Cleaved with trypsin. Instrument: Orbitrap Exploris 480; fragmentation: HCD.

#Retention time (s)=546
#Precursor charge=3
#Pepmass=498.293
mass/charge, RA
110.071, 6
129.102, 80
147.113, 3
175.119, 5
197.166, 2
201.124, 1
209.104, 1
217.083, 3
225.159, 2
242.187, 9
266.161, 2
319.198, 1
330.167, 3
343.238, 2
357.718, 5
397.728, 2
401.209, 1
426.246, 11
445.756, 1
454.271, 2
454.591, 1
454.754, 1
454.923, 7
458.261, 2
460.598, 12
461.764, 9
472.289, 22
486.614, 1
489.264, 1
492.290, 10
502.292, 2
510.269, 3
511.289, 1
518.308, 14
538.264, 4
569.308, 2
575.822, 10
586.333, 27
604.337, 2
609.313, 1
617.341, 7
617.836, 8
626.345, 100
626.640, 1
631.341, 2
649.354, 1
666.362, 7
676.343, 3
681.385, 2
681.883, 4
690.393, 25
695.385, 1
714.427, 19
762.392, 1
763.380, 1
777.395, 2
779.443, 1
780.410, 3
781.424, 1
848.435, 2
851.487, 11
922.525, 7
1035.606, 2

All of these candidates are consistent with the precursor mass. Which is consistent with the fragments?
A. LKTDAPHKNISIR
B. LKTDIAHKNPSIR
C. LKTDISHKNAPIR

Candidate B: LKTDIAHKNPSIR.

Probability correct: 99%
Fragment annotation: 110.071 is H immonium | 175.119 is y1 | 201.124 is int SI | 209.104 is int AH | 217.083 is int TD | 225.159 is b2-NH3 | 242.187 is b2 | 266.161 is int HK | 330.167 is int TDI | 343.238 is b3 | 357.718 is y6^2 | 426.246 is y7^2 | 445.756 is b8-NH3^2 | 454.271 is b8^2 | 458.261 is b4 | 460.598 is y12^3 | 461.764 is y8^2 | 472.289 is y4 | 492.290 is parent-H2O^3 | 502.292 is b9-H2O^2 | 511.289 is b9^2 | 518.308 is y9^2 | 569.308 is y5-NH3 | 575.822 is y10^2 | 586.333 is y5 | 617.341 is y11-H2O^2 | 617.836 is y11-NH3^2 | 626.345 is y11^2 | 681.385 is y12-H2O^2 | 681.883 is y12-NH3^2 | 690.393 is y12^2 | 714.427 is y6 | 779.443 is b7 | 851.487 is y7 | 922.525 is y8 | 1035.606 is y9